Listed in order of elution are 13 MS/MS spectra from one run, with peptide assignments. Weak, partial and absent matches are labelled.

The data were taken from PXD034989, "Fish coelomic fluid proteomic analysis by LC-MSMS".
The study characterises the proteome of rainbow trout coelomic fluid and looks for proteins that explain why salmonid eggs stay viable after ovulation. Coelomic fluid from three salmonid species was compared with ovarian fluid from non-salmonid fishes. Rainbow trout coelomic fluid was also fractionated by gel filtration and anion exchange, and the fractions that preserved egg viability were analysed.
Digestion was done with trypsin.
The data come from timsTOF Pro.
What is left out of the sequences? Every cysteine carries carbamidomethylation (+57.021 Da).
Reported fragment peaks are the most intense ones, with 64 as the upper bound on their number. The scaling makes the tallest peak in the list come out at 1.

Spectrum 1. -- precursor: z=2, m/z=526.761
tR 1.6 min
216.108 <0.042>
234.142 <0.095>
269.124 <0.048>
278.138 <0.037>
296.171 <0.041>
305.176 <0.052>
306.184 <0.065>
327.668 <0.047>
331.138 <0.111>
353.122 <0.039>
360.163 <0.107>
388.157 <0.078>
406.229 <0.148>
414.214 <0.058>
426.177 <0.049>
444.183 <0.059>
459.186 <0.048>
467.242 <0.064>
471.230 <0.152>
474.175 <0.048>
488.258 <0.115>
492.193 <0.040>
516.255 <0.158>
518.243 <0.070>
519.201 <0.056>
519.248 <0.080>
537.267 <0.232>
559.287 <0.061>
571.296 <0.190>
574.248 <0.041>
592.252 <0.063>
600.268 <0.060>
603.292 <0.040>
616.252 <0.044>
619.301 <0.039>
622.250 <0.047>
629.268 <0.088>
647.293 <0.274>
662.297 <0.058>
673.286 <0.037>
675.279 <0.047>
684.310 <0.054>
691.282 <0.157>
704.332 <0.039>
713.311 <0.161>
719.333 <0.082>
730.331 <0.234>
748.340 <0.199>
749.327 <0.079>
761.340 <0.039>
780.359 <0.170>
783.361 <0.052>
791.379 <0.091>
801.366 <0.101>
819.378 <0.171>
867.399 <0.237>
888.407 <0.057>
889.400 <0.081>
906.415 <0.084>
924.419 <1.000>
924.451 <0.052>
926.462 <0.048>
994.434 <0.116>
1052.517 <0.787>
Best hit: KGSGWMTASK - 0.99
Fragment annotation:
  234.142 y2+
  406.229 y4+
  537.267 y5+
  780.359 y7+
  867.399 y8+
  924.419 y9+
  516.255 b5+
  647.293 b6+
  748.340 b7+
  819.378 b8+
  906.415 b9+
  730.331 b7-H2O+
  801.366 b8-H2O+
  488.258 a5+
  619.301 a6+
  791.379 a8+
  518.243 precursor-NH3++
  1052.517 precursor+
  331.138 internal SGW
  388.157 internal GSGW

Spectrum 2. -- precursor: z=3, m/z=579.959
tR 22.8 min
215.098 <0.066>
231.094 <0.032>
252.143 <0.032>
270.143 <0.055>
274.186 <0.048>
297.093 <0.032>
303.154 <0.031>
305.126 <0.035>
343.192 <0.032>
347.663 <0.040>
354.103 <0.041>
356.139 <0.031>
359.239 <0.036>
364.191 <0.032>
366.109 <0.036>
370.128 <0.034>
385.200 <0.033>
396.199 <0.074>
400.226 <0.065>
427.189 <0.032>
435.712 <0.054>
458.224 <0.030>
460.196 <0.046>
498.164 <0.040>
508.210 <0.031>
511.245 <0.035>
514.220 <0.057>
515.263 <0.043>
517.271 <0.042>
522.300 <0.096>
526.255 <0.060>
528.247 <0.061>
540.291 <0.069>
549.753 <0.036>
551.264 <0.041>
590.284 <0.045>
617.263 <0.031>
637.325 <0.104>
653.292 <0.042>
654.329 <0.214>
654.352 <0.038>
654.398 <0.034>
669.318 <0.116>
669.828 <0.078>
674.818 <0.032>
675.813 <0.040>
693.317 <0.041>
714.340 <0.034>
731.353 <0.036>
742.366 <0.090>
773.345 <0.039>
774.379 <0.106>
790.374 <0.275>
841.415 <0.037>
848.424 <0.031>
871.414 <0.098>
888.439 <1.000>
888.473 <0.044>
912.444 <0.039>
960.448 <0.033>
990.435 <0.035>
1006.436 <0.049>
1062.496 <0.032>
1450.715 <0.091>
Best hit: SSILTGQYPHNHEVR - 0.99
Fragment annotation:
  274.186 y2+
  540.291 y4+
  654.329 y5+
  396.199 y6++
  888.439 y7+
  526.255 y8++
  590.284 y9++
  669.318 y11++
  1450.715 y12+
  871.414 y7-NH3+
  270.143 b3-H2O+

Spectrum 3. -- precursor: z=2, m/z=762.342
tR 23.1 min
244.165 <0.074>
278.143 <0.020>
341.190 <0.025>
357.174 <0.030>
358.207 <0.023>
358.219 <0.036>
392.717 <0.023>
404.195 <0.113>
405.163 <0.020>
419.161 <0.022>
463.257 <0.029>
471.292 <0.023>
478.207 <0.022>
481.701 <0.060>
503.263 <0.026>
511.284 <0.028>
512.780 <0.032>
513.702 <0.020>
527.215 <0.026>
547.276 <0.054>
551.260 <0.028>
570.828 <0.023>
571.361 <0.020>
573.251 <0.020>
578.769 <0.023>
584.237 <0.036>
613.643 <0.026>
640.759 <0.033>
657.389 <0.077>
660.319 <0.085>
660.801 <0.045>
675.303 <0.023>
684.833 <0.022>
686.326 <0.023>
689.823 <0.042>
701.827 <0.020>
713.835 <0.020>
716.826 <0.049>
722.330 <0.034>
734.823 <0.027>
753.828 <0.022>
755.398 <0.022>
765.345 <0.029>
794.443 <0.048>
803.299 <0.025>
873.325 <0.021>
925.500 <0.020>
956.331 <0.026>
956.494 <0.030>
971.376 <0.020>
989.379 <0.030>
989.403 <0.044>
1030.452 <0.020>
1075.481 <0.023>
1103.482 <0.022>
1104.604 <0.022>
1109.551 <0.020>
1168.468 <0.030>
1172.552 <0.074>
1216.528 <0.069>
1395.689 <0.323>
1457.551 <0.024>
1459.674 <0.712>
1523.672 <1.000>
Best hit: GM(ox)FAM(ox)CHSVINPK - 0.90
Fragment annotation:
  244.165 y2+
  358.207 y3+
  471.292 y4+
  657.389 y6+
  794.443 y7+
  551.260 y9++
  1172.552 y10+
  660.319 y11++
  640.759 b11++
  405.163 b4-H2O+
  803.299 b7-CH4SO+
  753.828 precursor-NH3++
  1523.672 precursor+

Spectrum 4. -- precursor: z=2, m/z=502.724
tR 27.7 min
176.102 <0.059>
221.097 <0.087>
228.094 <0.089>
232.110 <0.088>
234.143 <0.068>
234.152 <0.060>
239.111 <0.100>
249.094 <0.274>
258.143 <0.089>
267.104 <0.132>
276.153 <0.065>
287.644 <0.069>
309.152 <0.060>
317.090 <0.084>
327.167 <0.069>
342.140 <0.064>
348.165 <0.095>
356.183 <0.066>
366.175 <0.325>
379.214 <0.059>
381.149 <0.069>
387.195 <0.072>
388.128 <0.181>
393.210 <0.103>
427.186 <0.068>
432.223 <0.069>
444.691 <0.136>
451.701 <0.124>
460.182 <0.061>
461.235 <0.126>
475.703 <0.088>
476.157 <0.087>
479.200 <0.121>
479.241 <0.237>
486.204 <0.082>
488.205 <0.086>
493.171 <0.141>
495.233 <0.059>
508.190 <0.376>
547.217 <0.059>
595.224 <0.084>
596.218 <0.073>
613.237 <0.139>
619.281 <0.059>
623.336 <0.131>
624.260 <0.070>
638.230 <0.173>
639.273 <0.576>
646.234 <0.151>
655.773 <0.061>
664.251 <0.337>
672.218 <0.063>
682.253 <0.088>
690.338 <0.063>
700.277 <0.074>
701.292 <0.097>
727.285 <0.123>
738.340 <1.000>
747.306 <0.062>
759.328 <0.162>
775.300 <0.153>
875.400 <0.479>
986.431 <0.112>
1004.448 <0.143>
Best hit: EHVCSSASK - 0.99
Fragment annotation:
  234.143 y2+
  479.241 y5+
  639.273 y6+
  738.340 y7+
  875.400 y8+
  267.104 b2+
  366.175 b3+
  613.237 b5+
  700.277 b6+
  461.235 y5-H2O+
  249.094 b2-H2O+
  348.165 b3-H2O+
  508.190 b4-H2O+
  595.224 b5-H2O+
  682.253 b6-H2O+
  239.111 a2+

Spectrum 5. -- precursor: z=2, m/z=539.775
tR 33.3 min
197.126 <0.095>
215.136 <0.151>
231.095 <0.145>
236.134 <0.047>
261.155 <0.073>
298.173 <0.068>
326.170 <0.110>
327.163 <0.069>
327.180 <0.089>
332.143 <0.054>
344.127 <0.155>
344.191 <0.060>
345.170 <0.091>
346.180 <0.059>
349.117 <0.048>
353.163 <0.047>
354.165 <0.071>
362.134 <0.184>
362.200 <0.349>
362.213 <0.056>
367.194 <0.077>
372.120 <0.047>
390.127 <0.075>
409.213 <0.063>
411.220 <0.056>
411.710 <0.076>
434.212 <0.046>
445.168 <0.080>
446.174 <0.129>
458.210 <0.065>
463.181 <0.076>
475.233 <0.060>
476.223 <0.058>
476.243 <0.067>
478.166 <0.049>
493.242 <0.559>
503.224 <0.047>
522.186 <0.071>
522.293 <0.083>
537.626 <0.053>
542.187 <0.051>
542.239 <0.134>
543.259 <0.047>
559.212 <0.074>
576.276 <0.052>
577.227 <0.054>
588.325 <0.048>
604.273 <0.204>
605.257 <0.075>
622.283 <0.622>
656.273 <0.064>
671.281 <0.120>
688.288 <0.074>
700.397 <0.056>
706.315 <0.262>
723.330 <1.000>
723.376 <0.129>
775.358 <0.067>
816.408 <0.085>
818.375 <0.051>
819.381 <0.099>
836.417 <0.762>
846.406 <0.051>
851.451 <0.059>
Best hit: EILTEMTNK - 0.99
Fragment annotation:
  261.155 y2+
  362.200 y3+
  493.242 y4+
  622.283 y5+
  723.330 y6+
  836.417 y7+
  344.191 y3-H2O+
  345.170 y3-NH3+
  475.233 y4-H2O+
  604.273 y5-H2O+
  605.257 y5-NH3+
  353.163 y6-H2O++
  819.381 y7-NH3+
  215.136 a2+
  231.095 internal TE
  344.127 internal TEM-H2O
  362.134 internal TEM
  463.181 internal TEMT

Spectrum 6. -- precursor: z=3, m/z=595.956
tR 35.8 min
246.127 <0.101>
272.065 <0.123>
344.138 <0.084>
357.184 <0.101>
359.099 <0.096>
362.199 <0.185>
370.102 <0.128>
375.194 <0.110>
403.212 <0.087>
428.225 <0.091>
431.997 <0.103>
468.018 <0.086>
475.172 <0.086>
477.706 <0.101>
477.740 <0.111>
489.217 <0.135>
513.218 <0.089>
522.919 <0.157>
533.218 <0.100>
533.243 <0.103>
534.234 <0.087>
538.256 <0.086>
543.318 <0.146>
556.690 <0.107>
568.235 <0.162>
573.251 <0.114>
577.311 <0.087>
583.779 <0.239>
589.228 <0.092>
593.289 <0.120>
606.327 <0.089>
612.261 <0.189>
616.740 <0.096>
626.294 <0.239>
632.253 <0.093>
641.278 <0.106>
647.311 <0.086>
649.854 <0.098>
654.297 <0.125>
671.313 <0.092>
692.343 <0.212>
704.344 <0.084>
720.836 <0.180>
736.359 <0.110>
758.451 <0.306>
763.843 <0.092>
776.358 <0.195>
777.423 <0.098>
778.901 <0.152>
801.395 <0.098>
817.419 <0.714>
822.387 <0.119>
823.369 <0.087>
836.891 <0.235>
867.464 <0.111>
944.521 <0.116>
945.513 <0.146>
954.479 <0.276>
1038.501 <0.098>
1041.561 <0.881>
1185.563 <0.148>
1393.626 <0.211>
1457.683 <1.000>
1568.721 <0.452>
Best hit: LSQCLETHPNLMTNK - 0.99
Fragment annotation:
  362.199 y3+
  606.327 y5+
  817.419 y7+
  954.479 y8+
  477.740 y8++
  1457.683 y12+
  836.891 y14++
  647.311 b11++
  1038.501 y9-NH3+
  583.779 y10-H2O++
  720.836 y12-NH3++
  1568.721 y13-NH3+
  671.313 internal PNLMTN

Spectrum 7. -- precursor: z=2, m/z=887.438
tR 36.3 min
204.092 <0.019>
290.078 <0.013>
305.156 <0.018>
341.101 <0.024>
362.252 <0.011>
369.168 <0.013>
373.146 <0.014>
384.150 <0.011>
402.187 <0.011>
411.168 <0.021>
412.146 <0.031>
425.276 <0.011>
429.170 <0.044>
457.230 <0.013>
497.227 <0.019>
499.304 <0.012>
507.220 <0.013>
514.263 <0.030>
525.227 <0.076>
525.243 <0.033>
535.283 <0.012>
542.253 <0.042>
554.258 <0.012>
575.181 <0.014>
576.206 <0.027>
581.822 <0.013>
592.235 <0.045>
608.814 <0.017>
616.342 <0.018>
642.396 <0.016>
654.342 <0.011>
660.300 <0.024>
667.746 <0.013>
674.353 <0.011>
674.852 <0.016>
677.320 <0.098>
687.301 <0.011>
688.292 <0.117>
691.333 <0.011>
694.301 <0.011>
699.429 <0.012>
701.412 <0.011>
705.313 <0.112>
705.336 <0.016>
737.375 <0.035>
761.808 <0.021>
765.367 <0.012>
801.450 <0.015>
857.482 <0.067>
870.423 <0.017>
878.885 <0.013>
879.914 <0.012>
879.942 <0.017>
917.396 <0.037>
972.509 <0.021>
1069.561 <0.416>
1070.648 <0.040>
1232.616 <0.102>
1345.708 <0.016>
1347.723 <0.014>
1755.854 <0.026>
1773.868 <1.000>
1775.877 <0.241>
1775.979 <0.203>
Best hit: GNEGALYPDGTGPELKR - 0.90
Fragment annotation:
  642.396 y5+
  857.482 y8+
  972.509 y9+
  1069.561 y10+
  535.283 y10++
  1232.616 y11+
  1345.708 y12+
  737.375 y14++
  429.170 b5+
  542.253 b6+
  705.313 b7+
  917.396 b9+
  411.168 b5-H2O+
  412.146 b5-NH3+
  525.227 b6-NH3+
  687.301 b7-H2O+
  688.292 b7-NH3+
  514.263 a6+
  677.320 a7+
  1773.868 precursor+

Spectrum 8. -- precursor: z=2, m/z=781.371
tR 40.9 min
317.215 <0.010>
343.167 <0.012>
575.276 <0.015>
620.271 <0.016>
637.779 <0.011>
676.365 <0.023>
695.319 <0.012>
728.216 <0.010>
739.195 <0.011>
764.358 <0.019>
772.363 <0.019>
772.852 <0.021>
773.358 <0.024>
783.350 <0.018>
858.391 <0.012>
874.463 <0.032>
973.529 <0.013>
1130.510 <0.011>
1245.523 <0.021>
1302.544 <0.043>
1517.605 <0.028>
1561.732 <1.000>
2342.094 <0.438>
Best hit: ARDHGDFSPFDGLK - 0.90
Fragment annotation:
  317.215 y3+
  676.365 y6+
  343.167 b3+
  1130.510 b10+
  1245.523 b11+
  1302.544 b12+
  772.363 precursor-H2O++
  772.852 precursor-NH3++
  1561.732 precursor+
  773.358 precursor-NH3++ isotope

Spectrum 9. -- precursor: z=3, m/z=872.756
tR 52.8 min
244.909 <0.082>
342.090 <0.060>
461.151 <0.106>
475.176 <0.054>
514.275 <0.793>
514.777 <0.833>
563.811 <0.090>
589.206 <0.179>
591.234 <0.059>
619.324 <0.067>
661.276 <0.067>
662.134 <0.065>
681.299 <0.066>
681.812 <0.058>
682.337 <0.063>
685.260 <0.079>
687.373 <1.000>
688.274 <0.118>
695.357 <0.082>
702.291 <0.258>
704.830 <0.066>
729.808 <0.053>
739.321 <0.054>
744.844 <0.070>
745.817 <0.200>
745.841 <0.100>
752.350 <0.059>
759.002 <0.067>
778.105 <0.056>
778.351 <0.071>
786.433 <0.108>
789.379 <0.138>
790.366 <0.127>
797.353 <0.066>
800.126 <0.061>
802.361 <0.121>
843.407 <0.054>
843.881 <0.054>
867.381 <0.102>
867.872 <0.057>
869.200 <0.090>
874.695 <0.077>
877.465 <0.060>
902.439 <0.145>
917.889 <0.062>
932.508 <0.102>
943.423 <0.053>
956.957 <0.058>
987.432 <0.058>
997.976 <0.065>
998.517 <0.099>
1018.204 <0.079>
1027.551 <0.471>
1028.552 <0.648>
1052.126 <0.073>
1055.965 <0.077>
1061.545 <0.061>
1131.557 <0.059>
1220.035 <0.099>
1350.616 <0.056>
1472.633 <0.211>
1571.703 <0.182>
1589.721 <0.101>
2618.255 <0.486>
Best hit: KESDETVIQTDEDVPGSVPSQSLR - 0.90
Fragment annotation:
  687.373 y6+
  786.433 y7+
  1027.551 y10+
  514.275 y10++
  563.811 y11++
  902.439 b8+
  1131.557 b10+
  745.817 b13++
  1589.721 b14+
  843.881 b15++
  1472.633 b13-H2O+
  1571.703 b14-H2O+
  461.151 internal ESDE
  514.777 y10++ isotope

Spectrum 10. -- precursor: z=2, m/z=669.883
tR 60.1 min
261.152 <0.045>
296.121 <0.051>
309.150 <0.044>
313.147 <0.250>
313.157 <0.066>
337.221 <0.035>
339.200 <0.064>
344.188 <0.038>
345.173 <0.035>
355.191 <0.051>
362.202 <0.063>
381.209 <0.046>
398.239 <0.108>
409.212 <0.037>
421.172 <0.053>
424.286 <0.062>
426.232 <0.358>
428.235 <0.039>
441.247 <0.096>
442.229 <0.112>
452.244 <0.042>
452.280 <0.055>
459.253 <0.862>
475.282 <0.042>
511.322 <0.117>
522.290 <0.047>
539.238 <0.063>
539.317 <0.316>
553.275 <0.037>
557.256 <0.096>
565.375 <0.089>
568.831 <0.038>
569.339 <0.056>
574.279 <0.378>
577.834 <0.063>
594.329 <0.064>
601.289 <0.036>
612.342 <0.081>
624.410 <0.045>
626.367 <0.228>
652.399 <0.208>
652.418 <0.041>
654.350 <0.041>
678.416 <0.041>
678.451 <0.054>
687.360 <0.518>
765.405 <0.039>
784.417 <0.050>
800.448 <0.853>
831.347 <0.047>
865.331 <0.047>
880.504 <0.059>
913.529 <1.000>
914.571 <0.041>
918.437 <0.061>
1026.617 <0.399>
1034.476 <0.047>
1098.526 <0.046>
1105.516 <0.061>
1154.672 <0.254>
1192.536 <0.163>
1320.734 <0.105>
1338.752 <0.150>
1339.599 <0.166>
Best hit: SPQIIILDPTNK - 0.99
Fragment annotation:
  261.152 y2+
  362.202 y3+
  459.253 y4+
  574.279 y5+
  687.360 y6+
  344.188 y6++
  800.448 y7+
  913.529 y8+
  1026.617 y9+
  1154.672 y10+
  577.834 y10++
  626.367 y11++
  313.147 b3+
  426.232 b4+
  539.317 b5+
  652.399 b6+
  880.504 b8+
  345.173 y3-NH3+
  441.247 y4-H2O+
  442.229 y4-NH3+
  557.256 y5-NH3+
  568.831 y10-H2O++
  569.339 y10-NH3++
  296.121 b3-NH3+
  409.212 b4-NH3+
  522.290 b5-NH3+
  398.239 a4+
  511.322 a5+
  1338.752 precursor+
  339.200 internal PQI
  678.451 internal PQIIIL

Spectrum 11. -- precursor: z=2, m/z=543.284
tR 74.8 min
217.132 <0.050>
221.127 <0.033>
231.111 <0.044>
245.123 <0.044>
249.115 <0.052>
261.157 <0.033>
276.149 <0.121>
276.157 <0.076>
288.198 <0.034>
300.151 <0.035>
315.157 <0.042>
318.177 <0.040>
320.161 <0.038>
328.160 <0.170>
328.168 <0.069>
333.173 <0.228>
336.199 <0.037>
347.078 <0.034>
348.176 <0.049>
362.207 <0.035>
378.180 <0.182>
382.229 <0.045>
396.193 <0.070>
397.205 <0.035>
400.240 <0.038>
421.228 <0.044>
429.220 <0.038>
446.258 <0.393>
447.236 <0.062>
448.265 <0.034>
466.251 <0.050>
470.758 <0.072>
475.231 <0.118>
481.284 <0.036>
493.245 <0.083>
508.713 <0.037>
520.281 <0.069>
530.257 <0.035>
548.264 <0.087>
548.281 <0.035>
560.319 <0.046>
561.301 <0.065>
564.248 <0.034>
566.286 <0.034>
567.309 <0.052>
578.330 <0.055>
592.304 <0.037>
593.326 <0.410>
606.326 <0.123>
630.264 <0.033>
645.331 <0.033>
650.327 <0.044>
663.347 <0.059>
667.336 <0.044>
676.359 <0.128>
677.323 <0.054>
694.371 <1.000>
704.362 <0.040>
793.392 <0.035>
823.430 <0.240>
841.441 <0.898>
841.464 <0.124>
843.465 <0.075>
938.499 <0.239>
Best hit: FPFTFLGEK - 0.99
Fragment annotation:
  276.157 y2+
  333.173 y3+
  446.258 y4+
  593.326 y5+
  694.371 y6+
  841.441 y7+
  421.228 y7++
  938.499 y8+
  245.123 b2+
  493.245 b4+
  676.359 y6-H2O+
  823.430 y7-H2O+
  475.231 b4-H2O+
  217.132 a2+
  261.157 internal FL
  300.151 internal LGE
  318.177 internal FLG
  362.207 internal TFL
  606.326 internal PFTFL
  663.347 internal PFTFLG

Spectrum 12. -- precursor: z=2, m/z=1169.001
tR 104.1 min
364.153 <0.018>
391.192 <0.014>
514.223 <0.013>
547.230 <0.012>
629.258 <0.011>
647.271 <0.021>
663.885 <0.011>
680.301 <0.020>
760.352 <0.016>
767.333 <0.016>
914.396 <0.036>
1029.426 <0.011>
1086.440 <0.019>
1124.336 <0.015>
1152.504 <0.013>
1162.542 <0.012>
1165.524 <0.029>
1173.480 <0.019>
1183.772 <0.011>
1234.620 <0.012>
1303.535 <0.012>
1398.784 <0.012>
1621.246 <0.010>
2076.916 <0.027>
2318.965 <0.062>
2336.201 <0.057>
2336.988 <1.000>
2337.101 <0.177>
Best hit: EMGLTDLFQESGDFSGMTSER - 0.90
Fragment annotation:
  391.192 y3+
  680.301 y6+
  767.333 y7+
  914.396 y8+
  1029.426 y9+
  1086.440 y10+
  1173.480 y11+
  2076.916 y19+
  647.271 b6+
  760.352 b7+
  629.258 b6-H2O+
  2336.988 precursor+

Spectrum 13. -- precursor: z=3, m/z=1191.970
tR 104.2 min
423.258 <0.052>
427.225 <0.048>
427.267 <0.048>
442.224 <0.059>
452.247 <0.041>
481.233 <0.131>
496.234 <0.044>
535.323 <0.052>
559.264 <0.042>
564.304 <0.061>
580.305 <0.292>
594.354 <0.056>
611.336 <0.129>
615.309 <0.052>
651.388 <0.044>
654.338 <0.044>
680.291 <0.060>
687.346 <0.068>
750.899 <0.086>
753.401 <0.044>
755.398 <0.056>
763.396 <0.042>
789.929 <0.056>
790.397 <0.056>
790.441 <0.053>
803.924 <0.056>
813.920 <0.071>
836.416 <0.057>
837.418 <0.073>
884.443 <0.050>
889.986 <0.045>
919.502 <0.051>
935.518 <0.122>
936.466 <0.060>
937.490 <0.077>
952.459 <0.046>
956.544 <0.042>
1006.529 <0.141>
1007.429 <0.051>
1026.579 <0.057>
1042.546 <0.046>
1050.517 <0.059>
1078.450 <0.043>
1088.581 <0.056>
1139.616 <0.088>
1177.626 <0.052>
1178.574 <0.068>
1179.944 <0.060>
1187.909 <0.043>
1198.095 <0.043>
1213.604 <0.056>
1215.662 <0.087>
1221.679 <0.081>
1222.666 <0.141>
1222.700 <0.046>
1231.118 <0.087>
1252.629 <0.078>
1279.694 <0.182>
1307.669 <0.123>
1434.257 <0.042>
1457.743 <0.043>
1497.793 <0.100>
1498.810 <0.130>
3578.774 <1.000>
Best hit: (pyro)-QQQIVQQVAFTASLVVAGETTLGPLASDTTLIYK - 0.60
Fragment annotation:
  423.258 y3+
  1221.679 y11+
  611.336 y11++
  1497.793 y29++
  481.233 b4+
  580.305 b5+
  836.416 b7+
  1006.529 b9+
  1307.669 b12-H2O+
  427.225 internal QQVA